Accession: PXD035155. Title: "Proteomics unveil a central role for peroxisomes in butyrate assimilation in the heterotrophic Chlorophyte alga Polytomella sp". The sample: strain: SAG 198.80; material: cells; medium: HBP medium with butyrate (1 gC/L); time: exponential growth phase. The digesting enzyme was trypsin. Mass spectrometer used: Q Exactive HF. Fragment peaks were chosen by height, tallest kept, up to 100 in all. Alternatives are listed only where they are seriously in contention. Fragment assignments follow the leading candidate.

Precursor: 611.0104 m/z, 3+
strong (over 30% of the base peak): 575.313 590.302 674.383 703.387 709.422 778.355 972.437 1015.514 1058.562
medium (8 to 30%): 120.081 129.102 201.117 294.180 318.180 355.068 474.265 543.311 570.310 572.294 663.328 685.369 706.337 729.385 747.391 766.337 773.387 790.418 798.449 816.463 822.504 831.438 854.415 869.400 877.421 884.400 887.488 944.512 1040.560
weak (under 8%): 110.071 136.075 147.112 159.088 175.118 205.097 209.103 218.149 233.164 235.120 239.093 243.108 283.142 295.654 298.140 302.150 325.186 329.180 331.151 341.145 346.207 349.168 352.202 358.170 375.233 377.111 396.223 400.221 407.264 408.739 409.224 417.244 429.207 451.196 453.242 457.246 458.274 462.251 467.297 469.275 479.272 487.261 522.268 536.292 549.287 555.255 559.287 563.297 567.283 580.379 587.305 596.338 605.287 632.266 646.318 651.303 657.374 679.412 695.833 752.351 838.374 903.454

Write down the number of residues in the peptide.
Number of residues: 18.

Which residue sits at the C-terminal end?
Lysine [K].

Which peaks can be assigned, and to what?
{"147.112": "y1 +K", "218.149": "y2 +A", "346.207": "y3 +Q", "417.244": "y4 +A", "474.265": "y5 +G", "575.313": "y6 +T", "674.383": "y7 +V", "887.488": "y9 +NV", "944.512": "y10 +G", "235.120": "b2 +HP", "590.302": "b5 +NLQ", "295.654": "b5 2+", "703.387": "b6 +I", "816.463": "b7 +I", "408.739": "b7 2+", "1058.562": "b10 +AGN", "129.102": "y1-H2O", "329.180": "y3-NH3", "400.221": "y4-NH3", "331.151": "b3-H2O", "572.294": "b5-H2O", "685.369": "b6-H2O", "1040.560": "b10-H2O", "243.108": "int(AGN)", "325.186": "int(PNL)", "358.170": "int(TGAQ)", "453.242": "int(PNLQ)", "469.275": "int(NLQI)", "679.412": "int(PNLQII)", "110.071": "immonium H"}

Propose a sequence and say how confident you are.
- HPNLQIIAGNVVTGAQAK (prob. 99%)

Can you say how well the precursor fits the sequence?
The error is -1.0 ppm, given a calculated m/z of 611.0110.

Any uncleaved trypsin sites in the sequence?
No site was missed.

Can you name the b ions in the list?
b2, b5, b6, b7 and b10.

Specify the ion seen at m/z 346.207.
The peak at m/z 346.207 belongs to y3, i.e. the last 3 residues (QAK), charge 1+.